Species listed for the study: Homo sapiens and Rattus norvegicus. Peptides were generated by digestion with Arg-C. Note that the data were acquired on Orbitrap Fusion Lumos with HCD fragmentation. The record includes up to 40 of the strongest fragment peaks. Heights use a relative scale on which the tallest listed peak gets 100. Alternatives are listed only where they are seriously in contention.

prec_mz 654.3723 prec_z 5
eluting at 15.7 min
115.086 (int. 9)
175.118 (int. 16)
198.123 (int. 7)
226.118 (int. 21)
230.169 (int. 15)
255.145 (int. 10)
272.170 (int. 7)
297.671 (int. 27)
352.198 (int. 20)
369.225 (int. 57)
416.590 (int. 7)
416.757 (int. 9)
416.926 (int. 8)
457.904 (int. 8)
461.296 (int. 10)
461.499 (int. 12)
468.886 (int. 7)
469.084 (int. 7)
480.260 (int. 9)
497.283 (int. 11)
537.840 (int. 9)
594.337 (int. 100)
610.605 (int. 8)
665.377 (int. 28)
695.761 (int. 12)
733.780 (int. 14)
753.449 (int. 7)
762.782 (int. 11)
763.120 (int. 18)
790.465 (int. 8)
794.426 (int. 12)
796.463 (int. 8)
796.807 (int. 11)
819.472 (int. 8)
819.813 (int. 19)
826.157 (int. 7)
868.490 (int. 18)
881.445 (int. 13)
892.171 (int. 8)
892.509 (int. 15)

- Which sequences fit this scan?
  {"(+229.16)-K(+229.16)NK(+229.16)QK(+229.16)TPGNGDGGSTSEAPQPPR": "99%"}

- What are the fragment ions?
  - 594.34: y5+
- 369.23: y3+
- 665.38: y6+
- 297.67: y5++
- 226.12: int(PQ)
- 352.20: y3-NH3+
- 868.49: b17+++
- 763.12: b14+++ 13C
- 175.12: y1+
- 230.17: whole tag
- 892.51: b18+++ 13C
- 733.78: b13+++
- 881.45: y8+
- 794.43: y7+
- 695.76: b11+++
- 497.28: y4+
- 762.78: b14+++
- 255.15: y2-NH3+
- 480.26: y4-NH3+
- 892.17: b18+++
- 796.46: b15+++
- 272.17: y2+
- 198.12: int(PQ-CO)

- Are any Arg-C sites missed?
  None were missed.

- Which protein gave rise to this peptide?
  Mortality factor 4-like protein 2 (MORF4L2, Q15014, Homo sapiens), residues 77 to 99.